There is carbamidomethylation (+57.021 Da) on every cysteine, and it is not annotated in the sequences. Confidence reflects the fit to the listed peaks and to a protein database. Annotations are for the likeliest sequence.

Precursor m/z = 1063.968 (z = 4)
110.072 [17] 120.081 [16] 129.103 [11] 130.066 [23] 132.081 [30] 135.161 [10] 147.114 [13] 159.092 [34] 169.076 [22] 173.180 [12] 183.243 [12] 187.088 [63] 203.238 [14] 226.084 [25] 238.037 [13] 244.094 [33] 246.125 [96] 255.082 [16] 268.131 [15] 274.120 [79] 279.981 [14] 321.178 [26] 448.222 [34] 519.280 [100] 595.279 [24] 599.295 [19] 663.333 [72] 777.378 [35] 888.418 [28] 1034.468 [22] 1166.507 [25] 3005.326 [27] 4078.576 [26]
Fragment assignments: 147.114 y1 +K; 321.178 y3 +SS; 519.280 y5 +PT; 663.333 y7 +GS; 777.378 y8 +N; 274.120 b2 +SW; 129.103 y1-H2O; 246.125 a2; 226.084 int(NE-H2O); 244.094 int(NE); 110.072 imm(H); 159.092 imm(W)
Candidate: SWNEGTLSGQSSESGIEEELHHESGQYQMEQNGSPTSSK isolated at M+1
ID confidence: weak
Alternatives: n/a
Neutral mass: 4251.843 Da (M+1 peak)

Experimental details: The biological source of the sample is Homo sapiens. The protease used was trypsin. Fragmentation used: HCD.